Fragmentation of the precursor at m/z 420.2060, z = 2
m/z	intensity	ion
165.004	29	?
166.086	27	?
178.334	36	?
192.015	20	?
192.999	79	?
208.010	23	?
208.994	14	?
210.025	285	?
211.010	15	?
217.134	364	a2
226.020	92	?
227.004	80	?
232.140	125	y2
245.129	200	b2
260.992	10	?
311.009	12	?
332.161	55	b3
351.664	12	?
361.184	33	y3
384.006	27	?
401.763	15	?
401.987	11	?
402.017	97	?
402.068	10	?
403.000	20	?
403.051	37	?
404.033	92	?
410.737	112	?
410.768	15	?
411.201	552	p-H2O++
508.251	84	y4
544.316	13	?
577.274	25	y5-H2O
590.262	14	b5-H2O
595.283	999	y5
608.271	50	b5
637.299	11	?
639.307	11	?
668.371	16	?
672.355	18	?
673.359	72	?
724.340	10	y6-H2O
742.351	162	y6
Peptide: PFSFEGR
Reliability: firm
PTMs: none
Formula: C39H54N10O11
Calculated monoisotopic mass: 838.3974 Da
Error: +0.1 ppm
Backbone bonds with an ion: 5 of 6

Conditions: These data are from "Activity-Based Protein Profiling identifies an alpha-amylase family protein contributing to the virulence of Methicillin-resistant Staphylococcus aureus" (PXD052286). organism=Staphylococcus aureus. The sample: strain: USA300 JE2; material: cells; medium: tryptic soy agar with 100 mM MgCl2; time: 24 h growth; extract: streptavidin enrichment of probe-labelled proteins. Digestion was done with trypsin. The mass spectrometer used was LTQ Orbitrap, with CID as the fragmentation method.